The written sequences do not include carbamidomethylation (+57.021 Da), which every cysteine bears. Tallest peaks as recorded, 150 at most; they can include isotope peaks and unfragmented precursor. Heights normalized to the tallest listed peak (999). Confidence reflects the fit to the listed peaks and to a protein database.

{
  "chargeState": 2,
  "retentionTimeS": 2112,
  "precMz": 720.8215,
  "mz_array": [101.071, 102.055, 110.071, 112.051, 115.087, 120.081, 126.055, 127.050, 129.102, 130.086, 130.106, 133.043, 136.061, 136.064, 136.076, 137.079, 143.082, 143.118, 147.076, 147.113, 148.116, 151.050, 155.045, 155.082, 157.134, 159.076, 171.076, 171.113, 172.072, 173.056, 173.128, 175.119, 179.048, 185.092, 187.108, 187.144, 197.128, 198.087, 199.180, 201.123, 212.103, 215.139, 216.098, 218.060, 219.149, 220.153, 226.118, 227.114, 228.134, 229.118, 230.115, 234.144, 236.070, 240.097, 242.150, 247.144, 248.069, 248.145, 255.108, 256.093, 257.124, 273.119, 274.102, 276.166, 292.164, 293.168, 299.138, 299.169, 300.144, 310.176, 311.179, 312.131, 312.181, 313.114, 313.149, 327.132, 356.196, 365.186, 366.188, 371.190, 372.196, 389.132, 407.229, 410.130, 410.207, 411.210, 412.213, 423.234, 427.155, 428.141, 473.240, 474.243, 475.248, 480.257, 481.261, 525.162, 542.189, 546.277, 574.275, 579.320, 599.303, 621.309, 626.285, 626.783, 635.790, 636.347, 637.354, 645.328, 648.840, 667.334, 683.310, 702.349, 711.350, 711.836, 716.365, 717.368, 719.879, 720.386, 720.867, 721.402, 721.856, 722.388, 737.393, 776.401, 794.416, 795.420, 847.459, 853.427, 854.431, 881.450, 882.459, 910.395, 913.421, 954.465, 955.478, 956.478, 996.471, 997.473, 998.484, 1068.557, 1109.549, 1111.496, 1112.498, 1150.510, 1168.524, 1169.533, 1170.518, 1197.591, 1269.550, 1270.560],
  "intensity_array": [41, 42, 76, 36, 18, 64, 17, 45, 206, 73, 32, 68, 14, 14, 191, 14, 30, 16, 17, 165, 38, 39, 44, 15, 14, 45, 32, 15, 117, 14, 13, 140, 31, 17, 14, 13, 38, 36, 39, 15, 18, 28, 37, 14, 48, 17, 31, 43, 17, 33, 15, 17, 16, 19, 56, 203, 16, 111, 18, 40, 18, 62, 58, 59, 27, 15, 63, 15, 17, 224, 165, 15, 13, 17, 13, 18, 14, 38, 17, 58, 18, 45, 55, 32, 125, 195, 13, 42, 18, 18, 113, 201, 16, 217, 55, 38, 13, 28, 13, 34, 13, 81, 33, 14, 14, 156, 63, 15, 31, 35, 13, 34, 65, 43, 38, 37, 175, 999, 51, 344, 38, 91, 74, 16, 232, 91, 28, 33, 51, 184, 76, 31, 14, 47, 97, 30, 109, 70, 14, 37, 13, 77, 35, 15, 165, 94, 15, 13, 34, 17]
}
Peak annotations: 175.12 (y1), 276.17 (y2), 423.23 (y3), 480.26 (y4), 579.32 (y5), 636.35 (y6), 737.39 (y7), 794.42 (y8), 881.45 (y9), 996.47 (y10), 1111.50 (y11), 1168.52 (y12), 172.07 (b2), 273.12 (b3), 776.40 (y8-H2O), 1150.51 (y12-H2O), 626.29 (y13-H2O^2+), 683.31 (y14-H2O^2+), 155.05 (b2-NH3), 255.11 (b3-H2O), 256.09 (b3-NH3), 312.13 (b4-H2O), 313.11 (b4-NH3), 427.16 (b5-H2O), 428.14 (b5-NH3), 542.19 (b6-H2O), 198.09 (int(GTG-H2O)), 216.10 (int(GTG)), 274.10 (int(TGD)), 389.13 (int(TGDD)), 120.08 (immonium F), 481.26 (y4 13C), 626.78 (y13-H2O^2+ 13C), 637.35 (y6 13C), 795.42 (y8 13C), 882.46 (y9 13C), 997.47 (y10 13C), 998.48 (y10 13C2), 1112.50 (y11 13C), 1169.53 (y12 13C)
Putative peptide: GNTGDDSGTGVGFTR (confidence 0.99)
Modified residues: none
Formula: C57H89N19O25
Theoretical neutral mass: 1439.6277 Da
Error: +0.5 ppm
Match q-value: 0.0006
Observed mass: 1439.628 Da

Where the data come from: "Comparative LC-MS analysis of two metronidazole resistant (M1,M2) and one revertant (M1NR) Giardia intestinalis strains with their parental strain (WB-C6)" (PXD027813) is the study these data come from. Organism(s): Giardia lamblia ATCC 50803. The protein sample was treated with trypsin for digestion. Measured on Q Exactive Plus (HCD).